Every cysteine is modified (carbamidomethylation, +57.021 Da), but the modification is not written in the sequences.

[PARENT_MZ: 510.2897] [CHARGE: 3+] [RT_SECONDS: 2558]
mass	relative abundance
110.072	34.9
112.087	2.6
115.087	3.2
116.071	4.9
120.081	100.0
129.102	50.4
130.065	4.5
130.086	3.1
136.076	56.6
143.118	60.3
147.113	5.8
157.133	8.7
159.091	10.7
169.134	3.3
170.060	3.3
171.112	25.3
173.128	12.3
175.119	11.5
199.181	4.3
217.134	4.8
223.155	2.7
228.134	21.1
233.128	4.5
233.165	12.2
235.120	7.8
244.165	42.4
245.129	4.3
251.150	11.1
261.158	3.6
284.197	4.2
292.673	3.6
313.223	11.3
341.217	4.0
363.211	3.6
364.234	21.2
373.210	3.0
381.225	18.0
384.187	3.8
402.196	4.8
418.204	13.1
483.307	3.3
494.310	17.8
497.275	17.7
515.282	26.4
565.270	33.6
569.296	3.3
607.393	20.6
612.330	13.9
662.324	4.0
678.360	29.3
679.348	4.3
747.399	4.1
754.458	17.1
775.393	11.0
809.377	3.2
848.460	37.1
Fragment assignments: 110.072 imm. H; 120.081 imm. F; 129.102 y1-H2O; 130.086 y1-NH3; 136.076 imm. Y; 147.113 y1; 223.155 internal IH-CO; 233.165 internal FL-CO; 235.120 internal HP; 244.165 y2; 251.150 internal IH; 261.158 internal FL; 363.211 y3-H2O; 364.234 internal LIH; 381.225 y3; 384.187 b4-H2O; 402.196 b4; 494.310 y4; 497.275 b5-H2O; 515.282 b5; 607.393 y5; 612.330 b6; 747.399 a7; 754.458 y6; 775.393 b7
Suggested sequence: DGTKIPYFLIHPK
Confidence: 99%
Mods: none; Molecular formula: C74H113N17O18; Bonds covered: 9 of 12; Source protein: Prolyl endopeptidase family (CCNA_03801, A0A0H3CCK4); Position in protein: 503-515; Taxon: Caulobacter vibrioides; Precursor neutral mass: 1527.847 Da
Probably mixed in: AVGLLFGGER (2+, m/z 509.79): 171.112 b2; 175.119 y1; 228.134 b3; 341.217 b4; 418.204 y4; 565.270 y5; 678.360 y6; 848.460 y8

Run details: Sample: Caulobacter vibrioides. Experimental condition: strain: NA1000 derivative; material: cells; extract: anti-FLAG co-immunoprecipitation after formaldehyde crosslinking. Protease used: trypsin. These are HCD spectra acquired on Q Exactive Plus.